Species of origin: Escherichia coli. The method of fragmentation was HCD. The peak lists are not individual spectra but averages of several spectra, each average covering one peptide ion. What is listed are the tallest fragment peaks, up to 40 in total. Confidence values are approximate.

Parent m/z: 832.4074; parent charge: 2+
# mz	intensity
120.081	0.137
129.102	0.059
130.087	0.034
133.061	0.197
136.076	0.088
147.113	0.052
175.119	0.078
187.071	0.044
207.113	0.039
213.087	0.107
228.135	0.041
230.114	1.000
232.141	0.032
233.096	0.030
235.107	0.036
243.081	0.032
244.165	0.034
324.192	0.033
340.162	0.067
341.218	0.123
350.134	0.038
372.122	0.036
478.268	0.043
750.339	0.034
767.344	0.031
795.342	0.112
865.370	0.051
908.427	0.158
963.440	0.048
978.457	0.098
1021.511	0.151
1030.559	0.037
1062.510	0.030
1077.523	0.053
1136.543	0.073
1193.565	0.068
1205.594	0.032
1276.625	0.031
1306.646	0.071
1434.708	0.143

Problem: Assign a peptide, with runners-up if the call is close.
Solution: Q[-17.0265]PFSNTHLIN[+0.9840]GIQPN (almost certain)

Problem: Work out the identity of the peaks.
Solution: 133.061 (y1), 230.114 (y2), 795.342 (b7), 908.427 (b8), 1021.511 (b9), 1136.543 (b10), 1193.565 (b11), 1306.646 (b12), 1434.708 (b13), 213.087 (y2-NH3), 340.162 (y3-H2O), 767.344 (a7), 207.113 (int(FS-CO)), 235.107 (int(FS)), 120.081 (F immonium)

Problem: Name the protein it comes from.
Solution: NADH-quinone oxidoreductase subunit F (nuoF, P31979), residues 425 to 439.

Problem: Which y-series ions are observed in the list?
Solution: y1 and y2.

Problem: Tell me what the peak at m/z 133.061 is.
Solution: The identity of the m/z 133.061 peak is y1: the last residue (N), charge 1+.

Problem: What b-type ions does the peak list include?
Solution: b7, b8, b9, b10, b11, b12 and b13.